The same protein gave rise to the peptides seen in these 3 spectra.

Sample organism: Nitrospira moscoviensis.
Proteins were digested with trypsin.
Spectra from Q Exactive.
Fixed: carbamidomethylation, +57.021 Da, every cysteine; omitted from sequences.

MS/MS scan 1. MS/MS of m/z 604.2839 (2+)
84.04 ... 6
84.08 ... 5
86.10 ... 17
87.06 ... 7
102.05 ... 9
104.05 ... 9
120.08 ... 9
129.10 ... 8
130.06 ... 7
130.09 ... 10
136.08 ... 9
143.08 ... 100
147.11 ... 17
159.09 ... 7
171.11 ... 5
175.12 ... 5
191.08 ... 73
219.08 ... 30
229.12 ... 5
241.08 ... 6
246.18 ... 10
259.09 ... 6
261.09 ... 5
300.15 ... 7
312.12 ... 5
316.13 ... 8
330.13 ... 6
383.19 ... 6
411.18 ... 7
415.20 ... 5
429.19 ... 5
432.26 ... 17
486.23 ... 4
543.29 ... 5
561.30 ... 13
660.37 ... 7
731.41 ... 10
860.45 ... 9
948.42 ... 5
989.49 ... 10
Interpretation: SMEEAVEWVK (prob. 99%)
Labelled peaks:
y1	147.11
y2	246.18
y3	432.26
y4	561.30
y5	660.37
y6	731.41
y7	860.45
y8	989.49
b2	219.08
y1-H2O	129.10
y1-NH3	130.09
y4-H2O	543.29
a2	191.08
internal AV	171.11
internal VE	229.12
internal EE-H2O	241.08
internal EE	259.09
internal ME	261.09
internal EAV	300.15
internal EEA-H2O	312.12
internal EW	316.13
internal EEA	330.13
internal VEW	415.20
internal EEAV	429.19
internal AVEW	486.23
immonium E-H2O	84.04
immonium K-NH3	84.08
immonium E	102.05
immonium M	104.05
immonium W	159.09

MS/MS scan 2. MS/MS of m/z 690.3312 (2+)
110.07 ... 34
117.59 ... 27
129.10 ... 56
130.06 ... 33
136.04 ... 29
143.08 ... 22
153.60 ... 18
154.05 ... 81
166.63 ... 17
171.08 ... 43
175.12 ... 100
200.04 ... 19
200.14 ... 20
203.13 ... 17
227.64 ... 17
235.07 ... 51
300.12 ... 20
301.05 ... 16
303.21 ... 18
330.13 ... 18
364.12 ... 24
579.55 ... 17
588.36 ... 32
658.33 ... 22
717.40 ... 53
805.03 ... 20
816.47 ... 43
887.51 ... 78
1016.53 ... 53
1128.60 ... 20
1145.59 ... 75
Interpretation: SM(ox)EEAVEWVKR (prob. 99%)
Labelled peaks:
y1	175.12
y2	303.21
y4	588.36
y5	717.40
y6	816.47
y7	887.51
y9	1145.59
b2	235.07
b3	364.12
b2-CH4SO	171.08
b3-CH4SO	300.12
parent-CH4SO^2+	658.33
internal EEA	330.13

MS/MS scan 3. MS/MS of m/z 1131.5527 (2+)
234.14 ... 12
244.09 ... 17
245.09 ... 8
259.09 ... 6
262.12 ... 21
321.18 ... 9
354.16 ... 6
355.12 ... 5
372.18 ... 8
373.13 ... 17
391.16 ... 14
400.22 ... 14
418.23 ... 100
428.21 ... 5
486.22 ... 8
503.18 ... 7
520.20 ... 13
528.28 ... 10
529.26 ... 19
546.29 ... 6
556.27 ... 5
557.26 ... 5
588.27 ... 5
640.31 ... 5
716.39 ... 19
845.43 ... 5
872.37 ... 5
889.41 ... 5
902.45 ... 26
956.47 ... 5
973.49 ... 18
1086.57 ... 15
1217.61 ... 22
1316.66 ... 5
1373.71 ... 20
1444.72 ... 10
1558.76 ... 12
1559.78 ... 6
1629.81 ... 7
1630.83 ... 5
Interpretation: FNEELANAGVMLAGEGLQPSSK (prob. 99%)
Labelled peaks:
y2	234.14
y3	321.18
y4	418.23
y5	546.29
y7	716.39
y8	845.43
y9	902.45
y10	973.49
y11	1086.57
y12	1217.61
y13	1316.66
y14	1373.71
y15	1444.72
y16	1558.76
y17	1629.81
b2	262.12
b3	391.16
b4	520.20
b8	889.41
y4-H2O	400.22
y5-H2O	528.28
y5-NH3	529.26
y10-NH3	956.47
b2-NH3	245.09
b4-NH3	503.18
b8-NH3	872.37
internal NE	244.09
internal EE	259.09
internal EEL-H2O	354.16
internal NEE-H2O	355.12
internal EEL	372.18
internal NEE	373.13
internal ELAN	428.21

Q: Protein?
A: YCII-related domain-containing protein (NITMOv2_0432, A0A0K2G7D6).

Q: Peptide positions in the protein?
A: FNEELANAGVMLAGEGLQPSSK (30-51), SMEEAVEWVK (86-95), SMEEAVEWVKR (86-96).

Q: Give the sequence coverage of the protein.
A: The covered part amounts to 33 of 143 residues (23%).